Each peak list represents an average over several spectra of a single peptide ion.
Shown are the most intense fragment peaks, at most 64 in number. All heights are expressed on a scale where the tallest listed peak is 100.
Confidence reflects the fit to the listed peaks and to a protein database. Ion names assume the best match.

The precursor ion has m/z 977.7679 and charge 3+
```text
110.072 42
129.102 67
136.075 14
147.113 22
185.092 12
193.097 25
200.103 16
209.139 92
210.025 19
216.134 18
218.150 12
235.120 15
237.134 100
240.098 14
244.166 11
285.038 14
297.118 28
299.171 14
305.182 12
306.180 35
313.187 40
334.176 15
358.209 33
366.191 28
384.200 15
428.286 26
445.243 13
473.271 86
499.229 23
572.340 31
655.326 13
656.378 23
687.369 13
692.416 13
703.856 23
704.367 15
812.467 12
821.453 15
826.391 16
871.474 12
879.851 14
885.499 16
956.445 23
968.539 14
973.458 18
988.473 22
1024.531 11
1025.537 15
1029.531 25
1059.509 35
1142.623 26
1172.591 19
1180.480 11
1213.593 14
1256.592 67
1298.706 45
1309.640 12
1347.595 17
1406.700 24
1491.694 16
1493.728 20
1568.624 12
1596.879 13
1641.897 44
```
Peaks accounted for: 110.072 [Imm-H], 129.102 [y1-H2O], 136.075 [Imm-Y], 147.113 [y1], 185.092 [int(SP)], 209.139 [a2], 235.120 [int(PH)], 237.134 [b2], 305.182 [y3], 358.209 [y4-H2O], 366.191 [b3-H2O], 384.200 [b3], 473.271 [y5], 499.229 [b4], 572.340 [y6], 655.326 [y12^2+], 687.369 [y7], 703.856 [y13^2+], 704.367 [y13^2+ M+1], 956.445 [p-CH4SO^3+], 988.473 [y9], 1059.509 [y10], 1172.591 [y11], 1180.480 [b21^2+], 1406.700 [y13], 1493.728 [y14]
Peptide: HVFN(deam)GM(ox)GYDGDN(deam)ISPHLAWDDVPAGTK, probability 99%
PTMs: deamidation on N4, oxidation on M6 and deamidation on N12; Calculated monoisotopic mass: 2930.2817 Da; Protein: UPF0098 protein YbhB (ybhB, P12994); Position in protein: 18-44

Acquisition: Taxonomy: Escherichia coli. Note that fragmentation was by HCD.